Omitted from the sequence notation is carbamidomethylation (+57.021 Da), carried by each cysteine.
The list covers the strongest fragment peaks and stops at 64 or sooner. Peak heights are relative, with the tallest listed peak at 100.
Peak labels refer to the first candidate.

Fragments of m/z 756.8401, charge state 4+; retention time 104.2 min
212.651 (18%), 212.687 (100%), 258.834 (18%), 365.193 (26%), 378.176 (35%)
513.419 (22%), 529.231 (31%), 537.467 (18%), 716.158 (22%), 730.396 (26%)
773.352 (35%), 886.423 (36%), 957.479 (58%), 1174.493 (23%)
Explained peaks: y(4) = 529.231 | y(9) = 1174.493 | b(4) = 365.193 | b(8) = 773.352 | b(10) = 957.479 | b(8)-H2O++ = 378.176
Candidates: {"HAGVYSTGLAMVGAICDFCEAWVCHGR": "60%"}
Observed mass: 3023.331 Da

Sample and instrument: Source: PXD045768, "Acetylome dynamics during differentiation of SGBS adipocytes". This one is from Homo sapiens. For digestion, trypsin was used. The spectra were recorded on Q Exactive HF.